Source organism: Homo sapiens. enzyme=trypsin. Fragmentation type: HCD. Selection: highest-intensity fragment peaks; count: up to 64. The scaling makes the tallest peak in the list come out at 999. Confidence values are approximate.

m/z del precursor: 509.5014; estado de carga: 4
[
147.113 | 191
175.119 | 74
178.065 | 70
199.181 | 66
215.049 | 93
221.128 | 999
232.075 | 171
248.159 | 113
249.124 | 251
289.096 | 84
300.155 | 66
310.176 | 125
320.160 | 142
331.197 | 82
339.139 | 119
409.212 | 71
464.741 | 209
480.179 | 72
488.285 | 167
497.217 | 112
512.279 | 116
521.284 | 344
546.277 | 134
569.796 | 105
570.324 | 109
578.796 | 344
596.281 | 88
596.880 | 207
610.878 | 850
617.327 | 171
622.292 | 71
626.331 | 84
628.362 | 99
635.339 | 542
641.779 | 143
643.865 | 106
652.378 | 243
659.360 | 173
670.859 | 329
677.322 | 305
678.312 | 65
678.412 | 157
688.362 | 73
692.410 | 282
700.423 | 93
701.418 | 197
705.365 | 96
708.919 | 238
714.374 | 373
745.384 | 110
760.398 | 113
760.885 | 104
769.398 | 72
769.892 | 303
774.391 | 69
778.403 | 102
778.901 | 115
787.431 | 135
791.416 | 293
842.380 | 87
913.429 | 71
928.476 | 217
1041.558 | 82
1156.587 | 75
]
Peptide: TFAC[Carbamidomethyl]QSALDIHYRSHTK
Assignment confidence: near certain
Mods: carbamidomethylation on C4
Formula: C88H135N27O27S
Precursor mass error: +1.2 ppm
Intensity explained: 52%
Bonds covered: 12 of 16
Protein match: Sal-like protein 1 (SALL1, Q9NSC2)
Location: 1009-1025
Organism: Homo sapiens
Measured neutral mass: 2033.976 Da
Stretches of unproven order: T1-F2, Y12-H15
Marked peaks: y1 147.113, y2 248.159, y6 791.416, y7 928.476, y7++ 464.741, y8 1041.558, y8++ 521.284, y9 1156.587, y9++ 578.796, y10++ 635.339, y11++ 670.859, y12++ 714.374, y13++ 778.403, b2 249.124, b3 320.160, y6-NH3 774.391, y8-H2O++ 512.279, y9-H2O++ 569.796, y10-H2O++ 626.331, y12-H2O++ 705.365, y13-H2O++ 769.398, y13-NH3++ 769.892, a2 221.128, int. AC[Carbamidomethyl] 232.075, int. C[Carbamidomethyl]Q 289.096, int. ALD 300.155, y13++ M+1 778.901